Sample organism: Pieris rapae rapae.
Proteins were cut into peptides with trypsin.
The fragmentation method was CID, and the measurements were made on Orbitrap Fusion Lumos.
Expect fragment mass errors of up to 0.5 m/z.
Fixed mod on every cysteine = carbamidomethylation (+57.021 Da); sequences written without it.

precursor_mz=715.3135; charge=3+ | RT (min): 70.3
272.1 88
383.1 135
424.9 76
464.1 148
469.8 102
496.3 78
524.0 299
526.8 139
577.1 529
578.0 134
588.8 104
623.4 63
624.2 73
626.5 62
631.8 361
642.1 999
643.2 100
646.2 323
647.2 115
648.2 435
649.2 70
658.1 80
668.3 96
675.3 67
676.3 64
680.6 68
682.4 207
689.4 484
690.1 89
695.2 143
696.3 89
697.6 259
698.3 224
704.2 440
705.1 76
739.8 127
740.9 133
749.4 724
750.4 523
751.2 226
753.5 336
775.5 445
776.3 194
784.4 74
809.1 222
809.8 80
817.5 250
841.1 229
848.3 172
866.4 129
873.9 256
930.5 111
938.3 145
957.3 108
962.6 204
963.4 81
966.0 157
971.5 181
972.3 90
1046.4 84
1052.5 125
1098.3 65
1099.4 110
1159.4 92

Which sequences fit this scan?
AMPSCVYCEPTVTALCER - high, 99%

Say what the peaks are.
a3 at 272.1, y7^2+ at 424.9, y3 at 464.1, y9^2+ at 524.0, y4 at 577.1, y4 iso1 at 578.0, b6 at 646.2, b6 iso1 at 647.2, y5 at 648.2, y5 iso1 at 649.2, y11^2+ at 668.3, b12-18^2+ at 689.4, b12^2+ at 698.3, b13-18^2+ at 739.8, y6 at 749.4, b14-18^2+ at 775.5, b14^2+ at 784.4, b7 at 809.1, b15^2+ at 841.1, y7 at 848.3, y16^2+ at 971.5, y9 at 1046.4, b9 at 1098.3

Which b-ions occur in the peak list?
b6, b7, b9, b12, b14 and b15.